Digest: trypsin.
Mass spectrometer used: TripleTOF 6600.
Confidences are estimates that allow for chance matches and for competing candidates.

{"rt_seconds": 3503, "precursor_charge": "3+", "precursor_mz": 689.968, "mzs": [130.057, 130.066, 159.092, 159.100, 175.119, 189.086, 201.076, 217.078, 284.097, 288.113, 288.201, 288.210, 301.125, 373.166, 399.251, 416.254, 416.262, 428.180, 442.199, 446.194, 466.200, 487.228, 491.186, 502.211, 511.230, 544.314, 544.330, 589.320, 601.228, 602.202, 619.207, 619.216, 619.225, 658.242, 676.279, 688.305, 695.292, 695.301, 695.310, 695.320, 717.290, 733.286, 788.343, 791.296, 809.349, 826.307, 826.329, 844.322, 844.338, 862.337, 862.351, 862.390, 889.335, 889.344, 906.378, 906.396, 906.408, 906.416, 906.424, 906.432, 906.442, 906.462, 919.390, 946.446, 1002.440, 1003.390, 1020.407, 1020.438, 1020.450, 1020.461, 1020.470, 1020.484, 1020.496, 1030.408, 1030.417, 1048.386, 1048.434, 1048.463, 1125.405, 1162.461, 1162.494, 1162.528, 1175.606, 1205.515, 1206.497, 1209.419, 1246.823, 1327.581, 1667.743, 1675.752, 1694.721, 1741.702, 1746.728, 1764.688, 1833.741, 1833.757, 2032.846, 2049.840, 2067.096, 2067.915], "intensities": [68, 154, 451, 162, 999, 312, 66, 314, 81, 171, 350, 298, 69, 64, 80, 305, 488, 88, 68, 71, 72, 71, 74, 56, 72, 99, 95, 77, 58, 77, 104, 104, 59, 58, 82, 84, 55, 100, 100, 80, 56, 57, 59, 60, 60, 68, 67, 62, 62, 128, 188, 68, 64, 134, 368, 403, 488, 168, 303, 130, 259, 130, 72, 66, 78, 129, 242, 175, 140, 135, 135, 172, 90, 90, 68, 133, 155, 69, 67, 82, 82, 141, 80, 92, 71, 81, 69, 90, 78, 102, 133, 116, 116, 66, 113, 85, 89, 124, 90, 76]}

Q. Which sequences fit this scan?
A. SEAGTTEWWNPNC(triox)QQLR [high, 90%]

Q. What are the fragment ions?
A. 159.092 [imm(W)], 175.119 [y1], 189.086 [a2], 217.078 [b2], 288.201 [y2], 416.262 [y3], 428.180 [b5-H2O], 446.194 [b5], 502.211 [y8-NH3^2+], 544.314 [y4], 619.216 [internal PNC(triox)QQ], 676.279 [b7], 688.305 [y10-NH3^2+], 695.310 [y5], 809.349 [y6], 844.338 [b8-H2O], 862.351 [b8], 862.390 [y13^2+], 906.408 [y7], 1020.438 [a9], 1020.450 [y8], 1030.417 [b9-H2O], 1048.434 [b9], 1162.494 [b10]

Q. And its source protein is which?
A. Legumin A (LEGA, P09802), residues 50 to 66; it is shared, with other genes numbering 1.

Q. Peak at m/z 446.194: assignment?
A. m/z 446.194 is identified as b5, representing the first 5 residues (SEAGT), charge 1+.